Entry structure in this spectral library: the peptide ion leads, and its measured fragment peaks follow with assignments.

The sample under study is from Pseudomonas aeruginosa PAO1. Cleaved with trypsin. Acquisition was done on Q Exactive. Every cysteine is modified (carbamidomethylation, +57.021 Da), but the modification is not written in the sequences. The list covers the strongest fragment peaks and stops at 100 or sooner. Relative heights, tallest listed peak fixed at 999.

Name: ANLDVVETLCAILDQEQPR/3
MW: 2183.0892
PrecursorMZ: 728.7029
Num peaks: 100
157.133 135 AI-CO internal
158.092 62 a2
169.061 146 b2-NH3
171.113 54
173.129 127
175.119 321 y1
183.113 69
185.128 112 AI internal
186.087 552 b2
187.108 46 DV-CO internal
187.144 167
200.139 42 NL-CO internal
201.123 161 LD-CO internal
204.080 57 CA-CO internal
215.102 32 DV internal
215.139 108
226.118 64 QP internal
228.134 48 NL internal
229.118 169 LD internal
230.114 33
232.074 117 CA internal
240.135 32
241.081 31
244.093 144 DQ internal
254.150 155
255.145 148 y2-NH3
272.171 639 y2
273.118 36
286.138 31
292.129 30
299.171 136 b3
309.155 114
312.155 112 VET-H2O internal
314.170 41 DVV internal
320.164 38 y5-H2O++
325.186 34
326.135 36
326.170 51
327.166 60
328.188 60 LDV internal
330.167 45 VET internal
343.161 66 NLD internal
345.158 180 LCA internal
360.199 34
364.158 100
373.135 44 DQE internal
379.199 57
397.169 103 b4-NH3
400.187 40
400.231 359 y3
401.285 86
414.199 183 b4
416.297 48
437.219 39
443.227 55 y7++
496.243 115 b5-NH3
513.269 196 b5
519.293 44
529.273 282 y4
530.270 55
541.297 45
595.309 60 b6-NH3
596.308 68
602.279 38
603.291 52
607.280 127
639.327 51 y5-H2O
640.310 113 y5-NH3
641.309 116
644.371 283
654.345 55
657.328 627 y5
666.355 45
680.808 58
709.011 248
714.362 46
730.339 231
741.380 51 b7
754.365 56
757.424 309
765.424 56
772.357 999 y6
824.412 112 b8-H2O
842.428 66 b8
845.907 102
849.418 43
858.503 116
860.455 42
862.381 43
885.441 982 y7
895.430 50
973.539 220
998.522 378 y8
1069.563 293 y9
1087.619 128
1213.569 114
1226.672 46
1229.601 250 y10
1431.778 57
1749.210 51
Probability: 0.99

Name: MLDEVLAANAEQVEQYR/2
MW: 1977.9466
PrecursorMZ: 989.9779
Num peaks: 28
175.118 269 y1
199.144 62
217.137 309 a2
229.117 145 LD internal
245.076 138 DE internal
245.131 147 b2
272.123 166
304.092 72
344.144 548 DEV internal
358.157 147 LDE internal
360.157 422 b3
457.228 283 LDEV internal
466.240 90 y3
489.198 401 b4
545.746 89
595.281 117 y4
695.351 90
822.406 158 y6
951.461 141
1022.493 166 y8
1119.504 119 y9-NH3
1136.530 757 y9
1207.565 901 y10
1278.606 999 y11
1326.519 110
1330.672 382
1391.684 937 y12
1594.774 149
Probability: 0.99